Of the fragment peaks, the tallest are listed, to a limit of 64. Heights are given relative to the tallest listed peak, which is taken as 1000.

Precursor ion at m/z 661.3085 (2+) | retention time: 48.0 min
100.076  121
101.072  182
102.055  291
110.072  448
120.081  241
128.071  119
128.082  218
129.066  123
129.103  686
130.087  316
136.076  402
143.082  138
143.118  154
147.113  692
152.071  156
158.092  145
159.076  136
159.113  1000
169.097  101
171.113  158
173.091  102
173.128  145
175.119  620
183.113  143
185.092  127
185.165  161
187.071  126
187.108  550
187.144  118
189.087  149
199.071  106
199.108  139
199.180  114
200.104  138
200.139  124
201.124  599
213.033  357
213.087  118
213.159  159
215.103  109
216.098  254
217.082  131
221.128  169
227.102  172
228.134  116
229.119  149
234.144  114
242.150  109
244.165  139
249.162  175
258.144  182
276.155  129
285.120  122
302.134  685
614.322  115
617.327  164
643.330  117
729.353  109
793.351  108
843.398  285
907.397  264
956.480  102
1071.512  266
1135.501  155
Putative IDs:
1. SVDINDEM[Oxidation]QVR, near certain, 99%
Elemental formula: C52H88N16O22S | Monoisotopic mass: 1320.5980 Da | Share of listed intensity explained: 35% | Cleavages seen: 5 of 10 | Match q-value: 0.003
Matched peaks:
101.07 → imm Q
102.06 → imm E
158.09 → y1-NH3
159.11 → a2
169.10 → b2-H2O
175.12 → y1
187.11 → b2
302.13 → b3
614.32 → y5-CH4SO
729.35 → y6-CH4SO
793.35 → y6
843.40 → y7-CH4SO
907.40 → y7
956.48 → y8-CH4SO
1071.51 → y9-CH4SO
1135.50 → y9

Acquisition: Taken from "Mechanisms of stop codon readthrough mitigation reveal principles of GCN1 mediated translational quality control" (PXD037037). Species listed for the study: Caenorhabditis elegans and Homo sapiens. Digestion enzyme: trypsin. MS2 spectra: HCD, acquired on Q Exactive HF.